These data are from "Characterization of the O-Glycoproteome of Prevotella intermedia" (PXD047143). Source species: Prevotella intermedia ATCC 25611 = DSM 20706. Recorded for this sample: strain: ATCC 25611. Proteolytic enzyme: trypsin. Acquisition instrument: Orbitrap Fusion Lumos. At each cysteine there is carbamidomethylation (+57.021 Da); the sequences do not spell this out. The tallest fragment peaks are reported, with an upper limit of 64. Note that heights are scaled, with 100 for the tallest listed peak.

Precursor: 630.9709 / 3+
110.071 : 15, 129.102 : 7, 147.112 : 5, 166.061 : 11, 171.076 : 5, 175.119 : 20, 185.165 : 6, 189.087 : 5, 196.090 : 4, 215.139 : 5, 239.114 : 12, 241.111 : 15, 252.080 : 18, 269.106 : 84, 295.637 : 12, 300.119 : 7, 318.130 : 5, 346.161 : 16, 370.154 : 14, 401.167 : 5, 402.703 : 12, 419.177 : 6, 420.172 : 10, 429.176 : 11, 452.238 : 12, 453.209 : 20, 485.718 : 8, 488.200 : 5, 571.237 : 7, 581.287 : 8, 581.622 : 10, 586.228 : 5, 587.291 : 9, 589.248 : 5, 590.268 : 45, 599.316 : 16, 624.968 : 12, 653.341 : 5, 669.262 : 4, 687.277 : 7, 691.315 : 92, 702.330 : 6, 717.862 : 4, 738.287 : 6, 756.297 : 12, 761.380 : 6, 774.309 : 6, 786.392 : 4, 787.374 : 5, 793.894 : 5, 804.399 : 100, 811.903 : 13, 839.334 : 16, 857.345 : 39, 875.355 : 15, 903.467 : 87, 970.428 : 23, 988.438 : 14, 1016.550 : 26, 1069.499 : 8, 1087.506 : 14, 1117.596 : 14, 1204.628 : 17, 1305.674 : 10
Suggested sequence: MHTSETSTIVITHYDR
Chance of being right: 0.99
Modifications: none
Chemical formula: C80H127N23O28S
Monoisotopic mass: 1889.8942 Da
Intensity explained: 86%
Bond coverage: 14 of 15
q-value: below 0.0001
Measured neutral mass: 1889.891 Da
Order taken from the database: Y14-D15
Peak assignments: {"175.12": "y1", "453.21": "y3", "590.27": "y4", "295.64": "y4²⁺", "691.32": "y5", "346.16": "y5²⁺", "804.40": "y6", "402.70": "y6²⁺", "903.47": "y7", "452.24": "y7²⁺", "1016.55": "y8", "1117.60": "y9", "1204.63": "y10", "1305.67": "y11", "653.34": "y11²⁺", "717.86": "y12²⁺", "761.38": "y13²⁺", "811.90": "y14²⁺", "587.29": "y15³⁺", "269.11": "b2", "370.15": "b3", "586.23": "b5", "687.28": "b6", "774.31": "b7", "875.36": "b8", "988.44": "b9", "1087.51": "b10", "786.39": "y6-H2O", "787.37": "y6-NH3", "669.26": "b6-H2O", "756.30": "b7-H2O", "857.35": "b8-H2O", "429.18": "b8-H2O²⁺", "970.43": "b9-H2O", "485.72": "b9-H2O²⁺", "1069.50": "b10-H2O", "241.11": "a2", "624.97": "precursor-H2O³⁺", "171.08": "internal TS-H2O", "189.09": "internal TS", "215.14": "internal TI", "239.11": "internal HT", "300.12": "internal TSE-H2O", "318.13": "internal TSE", "419.18": "internal TSET", "110.07": "imm(H)"}